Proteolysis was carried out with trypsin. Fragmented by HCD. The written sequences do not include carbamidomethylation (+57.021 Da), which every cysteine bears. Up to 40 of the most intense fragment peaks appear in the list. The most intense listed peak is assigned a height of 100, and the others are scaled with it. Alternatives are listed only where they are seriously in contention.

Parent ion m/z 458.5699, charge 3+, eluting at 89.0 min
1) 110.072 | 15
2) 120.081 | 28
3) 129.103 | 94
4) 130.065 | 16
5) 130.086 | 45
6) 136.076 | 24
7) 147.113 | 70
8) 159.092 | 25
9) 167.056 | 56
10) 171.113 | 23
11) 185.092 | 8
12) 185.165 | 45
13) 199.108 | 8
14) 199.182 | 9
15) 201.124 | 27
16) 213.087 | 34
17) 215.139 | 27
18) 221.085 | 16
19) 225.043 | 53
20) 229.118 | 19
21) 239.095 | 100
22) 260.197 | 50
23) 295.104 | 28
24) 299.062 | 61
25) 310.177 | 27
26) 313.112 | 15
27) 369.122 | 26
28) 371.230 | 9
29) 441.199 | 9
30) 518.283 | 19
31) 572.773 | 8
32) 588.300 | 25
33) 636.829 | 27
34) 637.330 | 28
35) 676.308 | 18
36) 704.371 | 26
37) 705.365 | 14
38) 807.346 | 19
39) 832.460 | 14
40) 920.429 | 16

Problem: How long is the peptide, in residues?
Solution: The peptide is 11 residues long.

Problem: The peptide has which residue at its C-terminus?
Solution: K, lysine.

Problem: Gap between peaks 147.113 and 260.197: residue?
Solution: Between the peaks lies a gap of 113.084, matching leucine or isoleucine (L/I), for which the residue mass is 113.084.

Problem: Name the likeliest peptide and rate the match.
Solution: TPDLDKWEEIK
Certainty: high

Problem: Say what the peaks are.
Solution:
129.103 y(1)-H2O
147.113 y(1)
260.197 y(2)
130.086 y(1)-NH3
637.330 y(10) 2+ iso1
636.829 y(10) 2+
159.092 Imm-W
588.300 y(9) 2+
171.113 a(2)
518.283 y(4)
832.460 y(6)
441.199 int PDLD
371.230 y(3)-H2O
199.108 b(2)

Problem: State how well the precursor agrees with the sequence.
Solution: The calculated m/z comes out at 458.5698, for an error of +0.3 ppm.

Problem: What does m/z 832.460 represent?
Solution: It is y(6) at m/z 832.460: the last 6 residues (KWEEIK), charge 1+.